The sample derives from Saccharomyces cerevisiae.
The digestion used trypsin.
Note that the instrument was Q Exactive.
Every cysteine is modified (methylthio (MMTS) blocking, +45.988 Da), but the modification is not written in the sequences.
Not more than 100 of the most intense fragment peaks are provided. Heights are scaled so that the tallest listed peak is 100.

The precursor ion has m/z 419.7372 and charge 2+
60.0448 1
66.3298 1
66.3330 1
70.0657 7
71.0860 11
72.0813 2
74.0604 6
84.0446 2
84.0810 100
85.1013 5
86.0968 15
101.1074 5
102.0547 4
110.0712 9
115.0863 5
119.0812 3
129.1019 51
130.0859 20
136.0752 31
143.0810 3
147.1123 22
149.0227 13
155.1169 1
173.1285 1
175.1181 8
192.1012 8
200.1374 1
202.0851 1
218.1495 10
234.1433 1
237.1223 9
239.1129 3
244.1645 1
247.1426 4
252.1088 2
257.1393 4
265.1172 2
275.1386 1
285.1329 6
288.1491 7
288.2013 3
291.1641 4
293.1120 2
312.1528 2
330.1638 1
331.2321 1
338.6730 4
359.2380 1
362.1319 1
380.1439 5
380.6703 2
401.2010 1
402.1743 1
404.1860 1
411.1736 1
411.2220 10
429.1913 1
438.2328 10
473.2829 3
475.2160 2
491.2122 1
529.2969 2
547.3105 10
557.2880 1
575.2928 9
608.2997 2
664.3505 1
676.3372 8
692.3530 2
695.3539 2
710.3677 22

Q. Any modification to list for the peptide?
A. No, none to report.

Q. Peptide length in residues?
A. A total of 7 residues.

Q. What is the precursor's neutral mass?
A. By the relation M = (m/z − 1.00728) × 2, M is 837.460 Da.

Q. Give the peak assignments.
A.
147.1123  y(1) +K
218.1495  y(2) +A
331.2321  y(3) +L
547.3105  y(5) +ES
710.3677  y(6) +Y
692.3530  b(6)
129.1019  y(1)-H2O
130.0859  y(1)-NH3
200.1374  y(2)-H2O
529.2969  y(5)-H2O
275.1386  b(2)-NH3
404.1860  b(3)-NH3
491.2122  b(4)-NH3
101.1074  a(1)
411.2220  p-NH3 2+
312.1528  internal ESL-H2O
330.1638  internal ESL
362.1319  internal YES-H2O
380.1439  internal YES
401.2010  internal ESLA
60.0448  imm S
84.0446  imm E-H2O
84.0810  imm K-NH3
86.0968  imm L/I
102.0547  imm E
136.0752  imm Y

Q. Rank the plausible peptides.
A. KYESLAK 98%
Probably co-isolated: YTHFGSK, 2+, precursor 420.21. Ions: y(2) 234.1433, b(2) 265.1172, y(3) 291.1641, b(3) 402.1743, y(4) 438.2328, y(5) 575.2928, y(6) 676.3372